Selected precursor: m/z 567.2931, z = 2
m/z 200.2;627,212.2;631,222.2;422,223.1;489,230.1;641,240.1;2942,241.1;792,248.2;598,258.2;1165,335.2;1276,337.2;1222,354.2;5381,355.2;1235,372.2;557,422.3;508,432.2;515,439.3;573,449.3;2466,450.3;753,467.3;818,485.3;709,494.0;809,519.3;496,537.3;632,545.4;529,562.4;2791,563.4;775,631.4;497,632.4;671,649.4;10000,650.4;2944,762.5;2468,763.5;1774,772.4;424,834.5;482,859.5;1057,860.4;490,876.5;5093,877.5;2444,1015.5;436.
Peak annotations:
* 248.2 = y2 +TK
* 335.2 = y3 +S
* 449.3 = y4 +N
* 562.4 = y5 +L
* 649.4 = y6 +S
* 762.5 = y7 +L
* 876.5 = y8 +N
* 258.2 = b2 +EQ
* 372.2 = b3 +N
* 485.3 = b4 +L
* 432.2 = y4-NH3
* 545.4 = y5-NH3
* 631.4 = y6-H2O
* 632.4 = y6-NH3
* 859.5 = y8-NH3
* 494.0 = y9-H2O^2
* 240.1 = b2-H2O
* 354.2 = b3-H2O
* 467.3 = b4-H2O
* 450.3 = y4 iso1
* 563.4 = y5 iso1
* 650.4 = y6 iso1
* 860.4 = y8-NH3 iso1
* 877.5 = y8 iso1
Matches:
  EQNLSLNSTK, confident
PTMs: none
Matched intensity: 81%

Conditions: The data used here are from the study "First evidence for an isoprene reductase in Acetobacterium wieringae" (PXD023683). Experimental condition: organism: enrichment culture (Acetobacterium wieringae and Comamonas sp.); material: cells; medium: H2/bicarbonate minimal medium; treatment: no isoprene; time: 10 days. The digestion used trypsin. Acquisition details: instrument Orbitrap Fusion Lumos, fragmentation HCD. Low-resolution MS/MS; allow 0.5 m/z on fragment masses.